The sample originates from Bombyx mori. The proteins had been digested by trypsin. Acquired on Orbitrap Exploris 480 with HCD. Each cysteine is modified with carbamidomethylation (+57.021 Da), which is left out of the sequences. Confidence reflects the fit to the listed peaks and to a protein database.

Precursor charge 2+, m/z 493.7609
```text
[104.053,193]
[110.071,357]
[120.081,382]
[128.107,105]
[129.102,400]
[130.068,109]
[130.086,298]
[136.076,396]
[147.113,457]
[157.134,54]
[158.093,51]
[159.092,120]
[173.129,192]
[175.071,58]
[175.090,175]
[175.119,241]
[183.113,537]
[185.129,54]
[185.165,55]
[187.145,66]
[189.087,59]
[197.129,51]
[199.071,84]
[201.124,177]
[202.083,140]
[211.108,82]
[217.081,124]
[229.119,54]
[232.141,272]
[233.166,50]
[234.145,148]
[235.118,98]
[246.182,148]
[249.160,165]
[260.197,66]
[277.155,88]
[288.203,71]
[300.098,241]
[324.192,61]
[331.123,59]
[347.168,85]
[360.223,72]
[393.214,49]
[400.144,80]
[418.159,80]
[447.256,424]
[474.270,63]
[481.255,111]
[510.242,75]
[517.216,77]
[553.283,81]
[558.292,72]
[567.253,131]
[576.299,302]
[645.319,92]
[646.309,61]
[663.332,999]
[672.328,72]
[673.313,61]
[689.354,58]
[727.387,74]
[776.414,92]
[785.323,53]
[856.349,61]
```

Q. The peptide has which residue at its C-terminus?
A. It is lysine (K).

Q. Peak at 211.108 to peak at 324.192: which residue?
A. Measured gap 113.084 versus residue mass 113.084: a match to leucine or isoleucine (L/I).

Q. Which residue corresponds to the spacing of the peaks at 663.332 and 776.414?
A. The spacing of 113.082 matches leucine or isoleucine (L/I), whose residue mass is 113.084.

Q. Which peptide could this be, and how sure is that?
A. (pyro)-QVLSESNVK - very strong, 99%

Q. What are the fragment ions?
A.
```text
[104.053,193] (?)
[110.071,357] (?)
[120.081,382] (?)
[128.107,105] (?)
[129.102,400] (y1-H2O)
[130.068,109] (?)
[130.086,298] (y1-NH3)
[136.076,396] (?)
[147.113,457] (y1)
[157.134,54] (?)
[158.093,51] (?)
[159.092,120] (?)
[173.129,192] (?)
[175.071,58] (?)
[175.090,175] (?)
[175.119,241] (?)
[183.113,537] (a2)
[185.129,54] (?)
[185.165,55] (?)
[187.145,66] (?)
[189.087,59] (?)
[197.129,51] (?)
[199.071,84] (?)
[201.124,177] (?)
[202.083,140] (?)
[211.108,82] (b2)
[217.081,124] (?)
[229.119,54] (?)
[232.141,272] (?)
[233.166,50] (?)
[234.145,148] (?)
[235.118,98] (?)
[246.182,148] (y2)
[249.160,165] (?)
[260.197,66] (?)
[277.155,88] (?)
[288.203,71] (?)
[300.098,241] (?)
[324.192,61] (b3)
[331.123,59] (internal-ESN)
[347.168,85] (?)
[360.223,72] (y3)
[393.214,49] (b4-H2O)
[400.144,80] (?)
[418.159,80] (internal-SESN)
[447.256,424] (y4)
[474.270,63] (?)
[481.255,111] (?)
[510.242,75] (?)
[517.216,77] (?)
[553.283,81] (?)
[558.292,72] (y5-H2O)
[567.253,131] (?)
[576.299,302] (y5)
[645.319,92] (y6-H2O)
[646.309,61] (y6-NH3)
[663.332,999] (y6)
[672.328,72] (?)
[673.313,61] (?)
[689.354,58] (?)
[727.387,74] (?)
[776.414,92] (y7)
[785.323,53] (?)
[856.349,61] (?)
```

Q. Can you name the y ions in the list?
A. y1, y2, y3, y4, y5, y6 and y7.

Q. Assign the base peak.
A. The ion y6 accounts for m/z 663.332: the last 6 residues (SESNVK), charge 1+.